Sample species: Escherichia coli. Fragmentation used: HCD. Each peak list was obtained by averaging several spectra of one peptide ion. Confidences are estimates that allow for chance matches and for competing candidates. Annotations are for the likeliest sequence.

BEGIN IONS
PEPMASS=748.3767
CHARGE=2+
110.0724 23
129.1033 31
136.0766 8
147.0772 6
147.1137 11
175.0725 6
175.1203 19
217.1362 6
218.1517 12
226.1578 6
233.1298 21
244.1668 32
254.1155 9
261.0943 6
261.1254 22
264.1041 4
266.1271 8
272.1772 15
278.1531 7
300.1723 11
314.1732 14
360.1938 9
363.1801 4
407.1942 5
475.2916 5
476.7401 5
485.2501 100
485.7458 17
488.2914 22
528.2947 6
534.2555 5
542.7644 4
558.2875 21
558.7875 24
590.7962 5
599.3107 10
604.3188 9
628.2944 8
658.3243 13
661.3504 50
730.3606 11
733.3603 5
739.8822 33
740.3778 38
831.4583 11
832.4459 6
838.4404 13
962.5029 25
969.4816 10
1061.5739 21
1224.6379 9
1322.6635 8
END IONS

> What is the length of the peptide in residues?
Length: 13 residues.

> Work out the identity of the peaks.
y1-H2O 129.1033, Y immonium 136.0766, a2 147.0772, y1 147.1137, b2 175.0725, y2 218.1517, b3-H2O 254.1155, int PYV 360.1938, y4 475.2916, b5 534.2555, y11++ 661.3504, y7 831.4583, y8 962.5029, y9 1061.5739, y10 1224.6379

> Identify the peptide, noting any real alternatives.
SSPYVMDQLKEAK
Probability correct: 0.99

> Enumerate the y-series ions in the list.
y1, y2, y4, y7, y8, y9, y10 and y11.